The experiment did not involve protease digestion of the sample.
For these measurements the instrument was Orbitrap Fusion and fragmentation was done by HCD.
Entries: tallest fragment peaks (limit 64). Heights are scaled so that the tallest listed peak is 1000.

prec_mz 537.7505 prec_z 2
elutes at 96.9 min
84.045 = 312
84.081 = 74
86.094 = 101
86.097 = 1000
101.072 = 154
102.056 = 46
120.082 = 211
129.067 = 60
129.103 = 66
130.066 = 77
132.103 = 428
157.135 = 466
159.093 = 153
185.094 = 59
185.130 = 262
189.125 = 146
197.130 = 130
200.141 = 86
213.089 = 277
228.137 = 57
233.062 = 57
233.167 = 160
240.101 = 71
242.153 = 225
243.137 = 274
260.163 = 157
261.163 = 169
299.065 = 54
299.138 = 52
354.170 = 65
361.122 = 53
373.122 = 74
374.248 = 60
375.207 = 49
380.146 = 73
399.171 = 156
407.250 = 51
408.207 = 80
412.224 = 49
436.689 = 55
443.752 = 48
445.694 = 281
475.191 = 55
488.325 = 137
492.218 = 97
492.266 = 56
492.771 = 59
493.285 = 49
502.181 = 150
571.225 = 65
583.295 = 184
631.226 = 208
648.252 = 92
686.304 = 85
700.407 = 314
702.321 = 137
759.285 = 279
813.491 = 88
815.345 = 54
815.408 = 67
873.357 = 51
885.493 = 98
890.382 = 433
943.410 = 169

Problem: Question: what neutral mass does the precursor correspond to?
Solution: That works out to 1073.486 Da: (m/z − 1.00728) × 2.

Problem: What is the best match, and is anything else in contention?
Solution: ALPDWCEQL 99%

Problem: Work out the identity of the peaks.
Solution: 132.103: y1 | 260.163: y2 | 492.218: y4 | 890.382: y7 | 185.130: b2 | 583.295: b5 | 686.304: b6 | 815.345: b7 | 943.410: b8 | 242.153: y2-H2O | 243.137: y2-NH3 | 475.191: y4-NH3 | 873.357: y7-NH3 | 157.135: a2 | 185.094: int PD-CO | 213.089: int PD | 233.062: int CE | 361.122: int CEQ | 399.171: int PDW | 502.181: int PDWC | 631.226: int PDWCE | 759.285: int PDWCEQ | 84.045: immonium E-H2O | 86.097: immonium L/I | 101.072: immonium Q | 102.056: immonium E | 159.093: immonium W

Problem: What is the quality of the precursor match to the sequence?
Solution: The error is +1.2 ppm relative to the theoretical m/z of 537.7499.

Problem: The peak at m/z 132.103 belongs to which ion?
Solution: The annotation at m/z 132.103 is y1, which stands for the last residue (L), charge 1+.

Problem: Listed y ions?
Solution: y1, y2, y4 and y7.

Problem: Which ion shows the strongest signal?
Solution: Peak m/z 86.097 -> immonium L/I: the immonium ion of leucine or isoleucine.